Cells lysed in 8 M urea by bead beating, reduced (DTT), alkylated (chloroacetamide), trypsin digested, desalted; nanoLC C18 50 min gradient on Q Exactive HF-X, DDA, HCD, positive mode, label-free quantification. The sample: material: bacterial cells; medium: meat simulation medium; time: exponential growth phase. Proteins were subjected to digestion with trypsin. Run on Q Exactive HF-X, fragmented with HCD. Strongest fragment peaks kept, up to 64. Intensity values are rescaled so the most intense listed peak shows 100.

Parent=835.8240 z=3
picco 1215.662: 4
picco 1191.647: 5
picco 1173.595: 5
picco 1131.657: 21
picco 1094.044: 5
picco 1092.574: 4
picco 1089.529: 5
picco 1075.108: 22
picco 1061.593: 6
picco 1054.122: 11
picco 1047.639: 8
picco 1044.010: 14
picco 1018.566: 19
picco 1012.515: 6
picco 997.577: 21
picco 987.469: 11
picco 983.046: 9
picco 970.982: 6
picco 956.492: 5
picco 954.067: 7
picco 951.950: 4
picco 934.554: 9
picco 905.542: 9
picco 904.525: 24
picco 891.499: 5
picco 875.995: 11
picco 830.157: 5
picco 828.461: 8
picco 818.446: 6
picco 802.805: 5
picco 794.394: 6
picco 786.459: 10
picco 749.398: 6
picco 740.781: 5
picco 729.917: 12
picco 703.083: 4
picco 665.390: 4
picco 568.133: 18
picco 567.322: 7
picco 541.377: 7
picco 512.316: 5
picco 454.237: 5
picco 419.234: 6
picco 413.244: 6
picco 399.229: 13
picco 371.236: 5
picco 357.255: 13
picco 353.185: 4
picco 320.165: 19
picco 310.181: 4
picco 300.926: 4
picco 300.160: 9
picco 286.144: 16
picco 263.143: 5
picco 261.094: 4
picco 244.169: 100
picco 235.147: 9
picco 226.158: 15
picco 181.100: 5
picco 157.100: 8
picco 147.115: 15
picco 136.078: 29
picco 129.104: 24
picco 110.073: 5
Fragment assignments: 147.115 is y1 +K | 244.169 is y2 +P | 357.255 is y3 +L | 541.377 is y5 +AI | 729.917 is y13^2 | 786.459 is y14^2 +I | 904.525 is y16^2 +HV | 954.067 is y17^2 +V | 997.577 is y18^2 +S | 1054.122 is y19^2 +L | 740.781 is y20^3 +L | 802.805 is y22^3 +GE | 157.100 is b2 +VG | 286.144 is b3 +E | 399.229 is b4 +L | 512.316 is b5 +L | 934.554 is b9 | 1047.639 is b10 +I | 875.995 is b16^2 | 983.046 is b18^2 +VD | 1018.566 is b19^2 +A | 1075.108 is b20^2 +I | 1131.657 is b21^2 +L | 226.158 is y2-H2O | 129.104 is a2 | 371.236 is a4 | 300.160 is int(GEL) | 413.244 is int(GELL) | 110.073 is imm(H)
Best candidate: VGELLSVHVIPRPHTDVDAILPK
Confidence in the match: confident
Formula: C114H189N31O32; Explained intensity: 63%; From protein: BMC domain-containing protein (eutM, A0A1D2LKC2); Residues: 67-89; Neutral mass: 2504.450 Da